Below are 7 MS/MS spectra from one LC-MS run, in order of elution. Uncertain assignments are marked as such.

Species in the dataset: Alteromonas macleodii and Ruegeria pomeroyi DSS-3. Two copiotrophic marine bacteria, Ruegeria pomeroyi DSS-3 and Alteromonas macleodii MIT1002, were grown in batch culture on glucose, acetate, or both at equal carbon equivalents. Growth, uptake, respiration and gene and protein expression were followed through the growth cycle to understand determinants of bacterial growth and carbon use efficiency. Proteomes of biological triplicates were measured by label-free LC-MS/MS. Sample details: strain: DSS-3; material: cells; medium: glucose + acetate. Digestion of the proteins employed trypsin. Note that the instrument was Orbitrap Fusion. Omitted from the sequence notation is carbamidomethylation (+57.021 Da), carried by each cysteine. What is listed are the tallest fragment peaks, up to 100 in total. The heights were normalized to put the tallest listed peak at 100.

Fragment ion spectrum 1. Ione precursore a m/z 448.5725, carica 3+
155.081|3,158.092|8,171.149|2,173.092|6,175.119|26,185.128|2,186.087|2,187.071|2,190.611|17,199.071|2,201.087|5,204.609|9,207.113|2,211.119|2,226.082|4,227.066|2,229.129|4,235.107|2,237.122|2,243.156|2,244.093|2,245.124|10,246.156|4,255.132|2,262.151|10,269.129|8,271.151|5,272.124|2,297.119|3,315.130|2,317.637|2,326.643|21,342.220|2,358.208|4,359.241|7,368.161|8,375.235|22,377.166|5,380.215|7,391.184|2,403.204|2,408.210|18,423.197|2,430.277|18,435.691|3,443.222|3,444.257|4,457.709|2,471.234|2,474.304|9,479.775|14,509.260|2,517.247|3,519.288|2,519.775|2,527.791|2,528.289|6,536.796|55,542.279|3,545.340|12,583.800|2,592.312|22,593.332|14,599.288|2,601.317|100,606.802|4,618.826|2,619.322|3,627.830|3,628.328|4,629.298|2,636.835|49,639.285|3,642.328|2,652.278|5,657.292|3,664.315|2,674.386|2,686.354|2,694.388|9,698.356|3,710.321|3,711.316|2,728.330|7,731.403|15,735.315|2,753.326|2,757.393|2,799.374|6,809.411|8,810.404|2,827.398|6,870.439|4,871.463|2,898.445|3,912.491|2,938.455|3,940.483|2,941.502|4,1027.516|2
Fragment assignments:
ion	m/z
y1-NH3	158.09
internal AE-CO	173.09
y1	175.12
internal NA	186.09
internal GE	187.07
internal AE	201.09
internal EN-H2O	226.08
internal EN	244.09
y2-NH3	245.12
y2	262.15
b3	272.12
internal AEN-H2O	297.12
internal AEN	315.13
y3-NH3	358.21
y3	375.24
b8-H2O++	391.18
y8++	444.26
internal ENAR	471.23
y4	474.30
y9++	479.78
y10-H2O++	527.79
y10++	536.80
y5	545.34
y11-H2O++	592.31
y11++	601.32
y12-H2O++	627.83
y12-NH3++	628.33
y12++	636.84
y6	674.39
y7	731.40
b8	799.37
Leading candidate: AAENARGEAVISR
P(correct): 99%
Could also be: none
Precursor error: +0.3 ppm | Stretches of unproven order: none
Likely interfering peptide: RGGHEDTYALAR (3+, m/z 449.22): y2 246.16, b3 271.15, y3 359.24, b4 408.21, y4 430.28, b6 652.28, y6 694.39, b7 753.33, y7 809.41, y8 938.46

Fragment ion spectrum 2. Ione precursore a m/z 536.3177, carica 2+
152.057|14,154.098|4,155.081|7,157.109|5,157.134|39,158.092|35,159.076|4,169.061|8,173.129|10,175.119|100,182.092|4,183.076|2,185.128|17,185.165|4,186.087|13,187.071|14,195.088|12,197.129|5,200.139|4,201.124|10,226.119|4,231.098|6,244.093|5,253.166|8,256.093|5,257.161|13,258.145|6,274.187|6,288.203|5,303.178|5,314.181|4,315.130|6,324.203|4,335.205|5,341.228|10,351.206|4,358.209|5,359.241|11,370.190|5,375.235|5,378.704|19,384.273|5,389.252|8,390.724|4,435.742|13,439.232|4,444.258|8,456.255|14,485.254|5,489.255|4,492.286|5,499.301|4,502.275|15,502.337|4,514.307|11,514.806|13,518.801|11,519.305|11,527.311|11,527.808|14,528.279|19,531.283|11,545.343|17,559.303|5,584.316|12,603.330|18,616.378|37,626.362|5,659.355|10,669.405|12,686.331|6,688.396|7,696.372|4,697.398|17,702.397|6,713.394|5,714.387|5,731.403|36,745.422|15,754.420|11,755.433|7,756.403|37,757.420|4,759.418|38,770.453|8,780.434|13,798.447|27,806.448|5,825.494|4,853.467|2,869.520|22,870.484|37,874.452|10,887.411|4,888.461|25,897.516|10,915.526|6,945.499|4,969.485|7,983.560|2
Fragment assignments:
ion	m/z
y1-H2O	157.11
a2	157.13
y1-NH3	158.09
internal DA-CO	159.08
internal TV-CO	173.13
y1	175.12
b2	185.13
internal DA	187.07
internal TV	201.12
internal DAG	244.09
y2-NH3	257.16
y2	274.19
b3-NH3	324.20
b3	341.23
y3-NH3	358.21
y3	375.24
b8-H2O++	390.72
y8-NH3++	435.74
b4-NH3	439.23
y8++	444.26
b4	456.26
y9-NH3++	492.29
prec-H2O++	527.31
prec-NH3++	527.81
y5	545.34
b6	584.32
y6	616.38
a7	669.41
b7	697.40
y7-H2O	713.39
y7	731.40
a8	770.45
b8-H2O	780.43
b8	798.45
a9	869.52
y8-NH3	870.48
b9	897.52
y9-NH3	983.56
Leading candidate: ALRDAGLTVR
P(correct): 99%
Could also be: none
Precursor error: +1.1 ppm | Stretches of unproven order: A1-L2
Likely interfering peptide: NAEGVTPVMR (2+, m/z 537.27): b2 186.09, b3 315.13, y5 603.33, y6 702.40, y7 759.42, y8 888.46

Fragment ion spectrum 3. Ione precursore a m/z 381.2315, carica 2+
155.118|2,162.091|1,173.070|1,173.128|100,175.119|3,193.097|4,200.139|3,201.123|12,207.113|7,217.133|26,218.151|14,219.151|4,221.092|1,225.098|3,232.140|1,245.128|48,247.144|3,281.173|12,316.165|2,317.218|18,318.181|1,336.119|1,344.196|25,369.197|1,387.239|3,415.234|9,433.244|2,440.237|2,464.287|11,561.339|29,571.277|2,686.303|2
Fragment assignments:
ion	m/z
a2	173.13
y2-H2O	200.14
b2	201.12
internal PF-CO	217.13
y2	218.15
internal FV-CO	219.15
internal PF	245.13
internal FV	247.14
y5++	281.17
y3	317.22
internal FVA	318.18
internal VPF	344.20
internal PFVA	415.23
y4	464.29
y5	561.34
Leading candidate: TVPFVAK
P(correct): 95%
Could also be: none
Precursor error: +0.2 ppm | Stretches of unproven order: T1-V2, A6-K7

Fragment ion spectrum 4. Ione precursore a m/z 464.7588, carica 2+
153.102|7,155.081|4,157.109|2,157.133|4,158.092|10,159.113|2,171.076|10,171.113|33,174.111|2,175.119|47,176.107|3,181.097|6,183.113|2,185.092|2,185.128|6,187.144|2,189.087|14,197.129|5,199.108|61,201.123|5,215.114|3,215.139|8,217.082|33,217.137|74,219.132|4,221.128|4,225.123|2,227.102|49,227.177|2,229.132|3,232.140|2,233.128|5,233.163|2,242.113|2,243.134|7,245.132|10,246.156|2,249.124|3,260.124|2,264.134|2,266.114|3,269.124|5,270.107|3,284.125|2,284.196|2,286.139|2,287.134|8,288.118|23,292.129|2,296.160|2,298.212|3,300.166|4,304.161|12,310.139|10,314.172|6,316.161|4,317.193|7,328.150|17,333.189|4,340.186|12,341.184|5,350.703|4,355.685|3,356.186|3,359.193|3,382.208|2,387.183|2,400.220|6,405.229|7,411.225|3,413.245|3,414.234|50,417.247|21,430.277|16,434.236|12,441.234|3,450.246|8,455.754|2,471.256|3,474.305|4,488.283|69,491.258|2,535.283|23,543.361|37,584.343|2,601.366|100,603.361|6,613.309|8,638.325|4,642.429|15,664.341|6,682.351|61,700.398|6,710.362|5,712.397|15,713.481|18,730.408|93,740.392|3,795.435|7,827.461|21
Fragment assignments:
ion	m/z
y1-H2O	157.11
internal LA-CO	157.13
y1-NH3	158.09
a2	171.11
y1	175.12
b2-H2O	181.10
internal LA	185.13
b2	199.11
internal EL-CO	215.14
internal EL-H2O	225.12
internal PE	227.10
internal EL	243.13
y2-NH3	287.13
internal ELA-H2O	296.16
internal LAL	298.21
y2	304.16
b3-H2O	310.14
internal ELA	314.17
b3	328.15
internal PEL	340.19
y3-NH3	400.22
y7-H2O++	405.23
internal PELA	411.23
y7++	414.23
y3	417.25
b4	441.23
prec-H2O++	455.75
y4-NH3	471.26
y4	488.28
y5-NH3	584.34
y5	601.37
y6-H2O	712.40
y6	730.41
y7	827.46
Leading candidate: TPELALER
P(correct): 50%
Could also be: TPEIALER (50%)
I/L variants: identical fragment masses.
Likely interfering peptide: MIFTTTGR (2+, m/z 463.74): y2 232.14, b2 245.13, y3 333.19, y4 434.24, y5 535.28, y6 682.35, y7 795.44

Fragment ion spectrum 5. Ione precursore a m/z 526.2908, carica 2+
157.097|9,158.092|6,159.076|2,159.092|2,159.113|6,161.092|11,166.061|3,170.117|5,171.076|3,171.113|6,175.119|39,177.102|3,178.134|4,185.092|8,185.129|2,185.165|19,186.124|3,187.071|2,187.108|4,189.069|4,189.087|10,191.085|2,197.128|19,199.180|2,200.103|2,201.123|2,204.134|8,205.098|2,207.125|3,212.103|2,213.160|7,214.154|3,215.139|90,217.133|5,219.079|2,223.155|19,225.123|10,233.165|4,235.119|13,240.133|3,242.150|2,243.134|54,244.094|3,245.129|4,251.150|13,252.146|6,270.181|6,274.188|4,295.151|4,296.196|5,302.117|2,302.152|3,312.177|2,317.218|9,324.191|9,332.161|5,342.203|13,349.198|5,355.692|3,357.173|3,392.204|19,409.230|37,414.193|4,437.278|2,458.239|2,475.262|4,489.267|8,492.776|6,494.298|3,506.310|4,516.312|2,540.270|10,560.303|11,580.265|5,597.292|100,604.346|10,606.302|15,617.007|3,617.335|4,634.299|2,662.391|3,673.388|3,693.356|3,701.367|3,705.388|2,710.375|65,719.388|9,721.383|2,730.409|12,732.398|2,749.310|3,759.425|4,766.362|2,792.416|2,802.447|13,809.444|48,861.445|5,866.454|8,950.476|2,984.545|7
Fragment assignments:
ion	m/z
y1-NH3	158.09
internal IG	171.11
y1	175.12
internal IV-CO	185.17
internal GM	189.07
internal PH-CO	207.13
internal IV	213.16
a2	215.14
b2-H2O	225.12
internal PH	235.12
b2	243.13
internal VIG	270.18
y2-NH3	295.15
internal IGM	302.15
y2	312.18
b3-H2O	324.19
b3	342.20
y6++	355.69
y3-NH3	392.20
y3	409.23
b4-H2O	437.28
b5-H2O	494.30
y4	540.27
y5-NH3	580.27
y5	597.29
y6-NH3	693.36
y6	710.38
y7-NH3	792.42
y7	809.44
Leading candidate: EIVIGMPHR
P(correct): 99%
Could also be: none
Precursor error: +2.5 ppm | Stretches of unproven order: E1-I2
Likely interfering peptide: TSMGLAGDLGK (2+, m/z 525.27): b2 189.09, y2 204.13, y3 317.22, y5 489.27, y6 560.30, y7 673.39, y8 730.41, y9 861.45

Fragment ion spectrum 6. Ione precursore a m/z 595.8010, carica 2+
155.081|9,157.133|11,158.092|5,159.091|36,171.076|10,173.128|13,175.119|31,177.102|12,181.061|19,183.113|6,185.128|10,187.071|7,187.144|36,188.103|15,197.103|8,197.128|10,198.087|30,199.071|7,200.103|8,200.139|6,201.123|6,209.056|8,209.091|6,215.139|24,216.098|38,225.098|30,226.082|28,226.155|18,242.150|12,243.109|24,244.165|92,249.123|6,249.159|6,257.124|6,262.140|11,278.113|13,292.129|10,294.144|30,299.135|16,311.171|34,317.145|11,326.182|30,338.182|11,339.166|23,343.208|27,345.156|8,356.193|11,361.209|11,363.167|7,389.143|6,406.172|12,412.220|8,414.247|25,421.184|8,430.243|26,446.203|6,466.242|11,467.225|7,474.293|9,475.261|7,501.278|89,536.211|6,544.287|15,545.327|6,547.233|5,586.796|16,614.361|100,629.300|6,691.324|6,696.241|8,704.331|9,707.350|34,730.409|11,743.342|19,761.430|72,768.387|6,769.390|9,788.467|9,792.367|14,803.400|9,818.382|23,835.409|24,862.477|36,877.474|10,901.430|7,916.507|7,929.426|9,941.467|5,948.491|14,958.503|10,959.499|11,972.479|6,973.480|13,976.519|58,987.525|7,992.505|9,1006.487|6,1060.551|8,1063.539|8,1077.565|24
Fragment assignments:
ion	m/z
immonium W	159.09
b2-H2O	225.10
b2-NH3	226.08
y2-H2O	226.16
b2	243.11
y2	244.17
b3-H2O	338.18
b3-NH3	339.17
b3	356.19
internal QYN	406.17
y3	430.24
b4-H2O	466.24
b4-NH3	467.23
y4	544.29
prec-H2O++	586.80
b5-H2O	629.30
y5	707.35
b6-H2O	743.34
y6-NH3	818.38
y6	835.41
b7-H2O	929.43
y7	948.49
Leading candidate: QNIQYNWPK
P(correct): 99%
Could also be: none
Precursor error: -0.5 ppm | Stretches of unproven order: Q1-N2, P8-K9
Likely interfering peptide: ITNTFLSAPAR (2+, m/z 595.83): y1 175.12, b2 215.14, y3 343.21, y4 414.25, y5 501.28, y6 614.36, y7 761.43, y8 862.48, y9 976.52, y10 1077.57

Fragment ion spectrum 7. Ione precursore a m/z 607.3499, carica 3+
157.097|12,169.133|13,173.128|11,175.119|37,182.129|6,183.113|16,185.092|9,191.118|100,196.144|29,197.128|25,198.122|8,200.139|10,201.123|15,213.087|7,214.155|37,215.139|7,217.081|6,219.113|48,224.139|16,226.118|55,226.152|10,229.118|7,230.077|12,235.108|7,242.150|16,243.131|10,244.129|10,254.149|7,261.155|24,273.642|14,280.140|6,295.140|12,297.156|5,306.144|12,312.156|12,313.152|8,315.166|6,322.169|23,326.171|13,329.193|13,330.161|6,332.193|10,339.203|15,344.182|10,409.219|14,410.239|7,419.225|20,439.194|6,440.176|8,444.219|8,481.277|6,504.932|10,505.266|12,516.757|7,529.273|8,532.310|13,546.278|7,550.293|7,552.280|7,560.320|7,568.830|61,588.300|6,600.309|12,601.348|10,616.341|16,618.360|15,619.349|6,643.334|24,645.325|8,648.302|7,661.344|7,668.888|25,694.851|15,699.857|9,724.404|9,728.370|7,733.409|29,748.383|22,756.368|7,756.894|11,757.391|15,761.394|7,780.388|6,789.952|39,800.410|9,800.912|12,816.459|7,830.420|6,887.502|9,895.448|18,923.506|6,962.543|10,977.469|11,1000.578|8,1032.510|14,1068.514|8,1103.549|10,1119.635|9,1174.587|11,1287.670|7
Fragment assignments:
ion	m/z
y1	175.12
a2	214.16
b2-H2O	224.14
b2	242.15
internal PVG	254.15
internal IET-H2O	326.17
internal IET	344.18
y4	444.22
y11-NH3++	560.32
y11++	568.83
prec-H2O+++	601.35
y12++	618.36
y13++	668.89
y14-H2O++	724.40
y14++	733.41
y15++	789.95
y9-NH3	923.51
y11-NH3	1119.64
Leading candidate: QIIETVPVGVLARPGDR
P(correct): 90%
Could also be: none
Precursor error: -2.0 ppm | Stretches of unproven order: Q1-I2, P7-R13, P14-D16
Likely interfering peptide: AFSPQLAAHFSEISANK (3+, m/z 606.64): b2 219.11, y2 261.16, b3 306.14, y3 332.19, y4 419.23, y5 532.31, y7 748.38, y8 895.45, y9 1032.51, y10 1103.55, y11 1174.59, y12 1287.67